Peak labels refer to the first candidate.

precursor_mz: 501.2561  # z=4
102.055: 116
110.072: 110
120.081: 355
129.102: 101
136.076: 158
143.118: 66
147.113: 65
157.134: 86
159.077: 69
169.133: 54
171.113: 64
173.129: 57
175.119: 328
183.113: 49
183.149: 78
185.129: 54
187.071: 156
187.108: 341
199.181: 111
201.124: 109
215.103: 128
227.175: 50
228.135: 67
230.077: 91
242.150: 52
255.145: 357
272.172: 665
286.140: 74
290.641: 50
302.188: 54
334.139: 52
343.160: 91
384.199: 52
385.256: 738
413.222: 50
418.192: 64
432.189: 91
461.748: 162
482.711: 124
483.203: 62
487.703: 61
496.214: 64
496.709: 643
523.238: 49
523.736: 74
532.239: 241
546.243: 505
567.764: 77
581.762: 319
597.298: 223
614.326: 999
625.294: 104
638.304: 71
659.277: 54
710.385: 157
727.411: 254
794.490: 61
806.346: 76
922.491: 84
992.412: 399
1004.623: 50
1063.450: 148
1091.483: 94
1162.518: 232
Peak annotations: 175.12 [y_1 +R], 272.17 [y_2 +P], 385.26 [y_3 +L], 614.33 [y_5 +ND], 727.41 [y_6 +L], 496.21 [b_4], 659.28 [b_5 +Y], 806.35 [b_6 +F], 432.19 [b_7 2+ +G], 992.41 [b_8 +E], 496.71 [b_8 2+], 1091.48 [b_9 +V], 546.24 [b_9 2+], 1162.52 [b_10 +A], 581.76 [b_10 2+], 638.30 [b_11 2+ +L], 255.15 [y_2-NH3], 597.30 [y_5-NH3], 710.39 [y_6-NH3], 487.70 [b_8-H2O 2+], 143.12 [internal VA-CO], 157.13 [internal AL-CO], 159.08 [internal GE-CO], 171.11 [internal VA], 185.13 [internal AL], 187.07 [internal GE], 199.18 [internal LL-CO], 227.18 [internal LL], 228.14 [internal LN], 230.08 [internal ND], 286.14 [internal GEV], 334.14 [internal FGE], 343.16 [internal LND], 102.06 [Imm-E], 110.07 [Imm-H], 120.08 [Imm-F], 136.08 [Imm-Y]
Proposed sequence: KDHDYFGEVALLNDLPR (0.99)
Modifications: none
Molecular formula: C90H136N24O28
Calculated mass: 2000.9956 Da
Matched intensity: 76%
Backbone bonds with an ion: 12 of 16
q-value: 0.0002
Protein: cAMP-dependent protein kinase regulatory subunit (BCY1, P07278)
Protein positions: 361-377
Protein's organism: Saccharomyces cerevisiae
Precursor neutral mass: 2000.995 Da

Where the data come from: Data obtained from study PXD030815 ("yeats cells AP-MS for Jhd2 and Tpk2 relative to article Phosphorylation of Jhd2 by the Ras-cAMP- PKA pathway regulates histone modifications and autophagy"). The sample was prepared from Saccharomyces cerevisiae. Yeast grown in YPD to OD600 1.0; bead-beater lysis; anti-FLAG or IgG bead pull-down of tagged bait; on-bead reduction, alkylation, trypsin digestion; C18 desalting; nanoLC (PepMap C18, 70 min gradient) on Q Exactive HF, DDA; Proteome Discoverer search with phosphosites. The sample: material: affinity-purified protein complexes from cell lysate; medium: YPD rich medium; time: grown to OD600 1.0; extract: anti-FLAG or IgG bead affinity purification, on-bead trypsin digest. Proteins were cut into peptides with trypsin. Spectra were acquired by HCD fragmentation; the instrument was Q Exactive HF.